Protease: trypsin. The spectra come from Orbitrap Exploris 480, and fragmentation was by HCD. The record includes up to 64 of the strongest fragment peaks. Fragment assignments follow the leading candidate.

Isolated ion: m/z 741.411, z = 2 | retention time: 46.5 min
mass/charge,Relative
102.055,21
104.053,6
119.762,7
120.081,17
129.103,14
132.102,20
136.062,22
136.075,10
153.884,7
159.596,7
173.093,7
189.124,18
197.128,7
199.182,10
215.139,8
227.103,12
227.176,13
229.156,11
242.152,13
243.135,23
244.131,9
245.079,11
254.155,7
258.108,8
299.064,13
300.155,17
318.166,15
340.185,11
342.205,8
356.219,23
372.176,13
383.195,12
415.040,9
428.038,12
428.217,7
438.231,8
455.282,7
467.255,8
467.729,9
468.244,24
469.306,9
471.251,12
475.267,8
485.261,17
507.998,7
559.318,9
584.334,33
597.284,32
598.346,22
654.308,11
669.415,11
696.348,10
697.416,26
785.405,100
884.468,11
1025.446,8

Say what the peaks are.
y1 +L = 132.10, y2 +G = 189.12, y3 +E = 318.17, y7 = 785.41, y8 +V = 884.47, b2 +LL = 227.18, b3 +E = 356.22, b4 +L = 469.31, b5 +E = 598.35, b6 +V = 697.42, y3-H2O = 300.16, y4-H2O = 428.22, a2 = 199.18, int(PEL) = 340.19, int(LEV) = 342.21, int(ELE) = 372.18, int(PELQ) = 468.24, int(LELE) = 485.26, int(PELQEG) = 654.31, imm. E = 102.06

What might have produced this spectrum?
LLELEVPELQEGL
Estimated confidence: 0.99

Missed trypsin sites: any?
No site was missed.